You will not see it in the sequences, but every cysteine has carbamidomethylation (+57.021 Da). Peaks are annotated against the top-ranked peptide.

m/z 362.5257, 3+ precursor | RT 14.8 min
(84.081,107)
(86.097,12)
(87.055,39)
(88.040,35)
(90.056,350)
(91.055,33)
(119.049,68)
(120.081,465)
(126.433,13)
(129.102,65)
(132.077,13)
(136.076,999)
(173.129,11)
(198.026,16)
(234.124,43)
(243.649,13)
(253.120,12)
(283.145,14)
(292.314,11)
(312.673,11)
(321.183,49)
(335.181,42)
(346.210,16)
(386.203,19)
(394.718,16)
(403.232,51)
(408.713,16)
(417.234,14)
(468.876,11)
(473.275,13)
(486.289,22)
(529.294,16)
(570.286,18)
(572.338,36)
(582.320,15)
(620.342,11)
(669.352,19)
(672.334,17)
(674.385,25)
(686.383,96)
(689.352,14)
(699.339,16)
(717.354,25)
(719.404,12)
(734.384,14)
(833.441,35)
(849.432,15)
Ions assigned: y1 +A (90.06); y2 +Y (253.12); b2(2+) +KK (129.10); b4 +DT (473.28); b5 +V (572.34); b6 +N (686.38); b7 +F (833.44); b7(2+) (417.23); b6-NH3 (669.35); b6-NH3(2+) (335.18); b7-NH3(2+) (408.71); immonium K-NH3 (84.08); immonium N (87.06); immonium D (88.04); immonium F (120.08); immonium Y (136.08)
Peptide: KKDTVNFYA
Chance of being right: 99%
Calculated mass: 1084.5553 Da
Error: -0.0 ppm
Bonds covered: 6 of 8
Taxon: Sordaria macrospora
Measured neutral mass: 1084.555 Da
Residues the ladder does not order: D3-T4

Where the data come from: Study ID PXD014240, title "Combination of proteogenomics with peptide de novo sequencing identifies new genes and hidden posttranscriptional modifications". Sampled organism(s): Sordaria macrospora. Experimental condition: strain: R19027 (wild type); genotype: wild type; genome: PRJNA391581; material: mycelium; time: 7 days; medium: BMM liquid medium; method: trypsin digestion, pH 8. Digestion was done with trypsin.